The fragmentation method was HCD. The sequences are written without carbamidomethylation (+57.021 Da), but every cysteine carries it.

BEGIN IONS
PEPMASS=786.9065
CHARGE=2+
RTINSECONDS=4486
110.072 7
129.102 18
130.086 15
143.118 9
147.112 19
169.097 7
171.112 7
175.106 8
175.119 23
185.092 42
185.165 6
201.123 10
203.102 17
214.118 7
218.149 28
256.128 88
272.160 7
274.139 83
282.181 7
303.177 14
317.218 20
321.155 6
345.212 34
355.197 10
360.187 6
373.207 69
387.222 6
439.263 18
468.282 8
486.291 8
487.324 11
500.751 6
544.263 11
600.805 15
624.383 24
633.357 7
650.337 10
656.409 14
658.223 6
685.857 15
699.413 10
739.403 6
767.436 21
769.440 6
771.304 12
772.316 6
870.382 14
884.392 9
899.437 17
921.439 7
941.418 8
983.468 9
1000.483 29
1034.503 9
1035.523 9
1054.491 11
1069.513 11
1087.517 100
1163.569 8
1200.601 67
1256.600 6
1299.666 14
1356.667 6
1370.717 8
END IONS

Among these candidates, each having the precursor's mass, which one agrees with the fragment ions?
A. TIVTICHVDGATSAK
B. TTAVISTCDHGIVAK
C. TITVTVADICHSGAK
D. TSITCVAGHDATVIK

Choice B, TTAVISTCDHGIVAK. The counts of b and y ions that match are 2 for A, 22 for B, 2 for C and 1 for D.

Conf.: 0.99
Annotation: 110.072 [imm H]; 129.102 [y1-H2O]; 130.086 [y1-NH3]; 143.118 [int AV-CO]; 147.112 [y1]; 171.112 [int AV]; 175.106 [a2]; 185.092 [b2-H2O]; 201.123 [y2-NH3]; 203.102 [b2]; 218.149 [y2]; 256.128 [b3-H2O]; 272.160 [int TAV]; 274.139 [b3]; 317.218 [y3]; 345.212 [a4]; 355.197 [b4-H2O]; 373.207 [b4]; 468.282 [b5-H2O]; 486.291 [b5]; 487.324 [y5]; 500.751 [y9++]; 544.263 [y10++]; 600.805 [y11++]; 624.383 [y6]; 650.337 [y12++]; 685.857 [y13++]; 739.403 [y7]; 899.437 [y8]; 983.468 [y9-NH3]; 1000.483 [y9]; 1069.513 [y10-H2O]; 1087.517 [y10]; 1200.601 [y11]; 1256.600 [b12]; 1299.666 [y12]; 1370.717 [y13]